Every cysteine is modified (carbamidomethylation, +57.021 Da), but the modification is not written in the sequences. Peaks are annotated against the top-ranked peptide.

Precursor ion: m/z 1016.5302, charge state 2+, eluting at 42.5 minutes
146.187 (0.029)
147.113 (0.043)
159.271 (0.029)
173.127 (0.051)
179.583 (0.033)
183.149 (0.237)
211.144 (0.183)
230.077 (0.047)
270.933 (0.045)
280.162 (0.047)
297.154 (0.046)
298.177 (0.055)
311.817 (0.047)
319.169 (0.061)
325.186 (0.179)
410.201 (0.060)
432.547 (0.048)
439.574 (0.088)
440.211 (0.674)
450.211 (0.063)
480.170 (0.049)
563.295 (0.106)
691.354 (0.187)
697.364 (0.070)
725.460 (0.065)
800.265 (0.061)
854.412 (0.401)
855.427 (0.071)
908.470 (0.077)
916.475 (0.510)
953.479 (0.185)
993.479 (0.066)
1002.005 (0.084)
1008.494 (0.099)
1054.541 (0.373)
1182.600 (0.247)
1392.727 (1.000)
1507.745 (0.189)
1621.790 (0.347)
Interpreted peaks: 173.13 a2 | 183.15 internal-LP-CO | 211.14 internal-LP | 230.08 internal-ND | 280.16 b3-H2O | 298.18 b3 | 319.17 y3 | 325.19 internal-PIN | 440.21 internal-PIND | 450.21 y4 | 563.30 y5 | 691.35 y6 | 854.41 y7 | 916.48 y16 2+ | 953.48 y8 | 1054.54 y9 | 1182.60 y10 | 1392.73 y12 | 1507.75 y13 | 1621.79 y14
Top candidate: SLPINDPLQTVYQLMSGR
Match probability: 0.99
Elemental formula: C89H146N24O28S | Theoretical neutral mass: 2031.0459 Da | Error: -0.0 ppm | Share of listed intensity explained: 82% | Bonds covered: 13 of 17 | Protein's organism: Homo sapiens | Residues the ladder does not order: S1-L2, P7-L8, S16-R18

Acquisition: The material is from Homo sapiens. Sample conditions: run type: fraction series; strain: Hep3B; material: cells; health: hepatocellular carcinoma; method: Q Exactive, data-dependent LC-MS/MS; fraction: fraction 21. The technique used to fragment the peptides was HCD.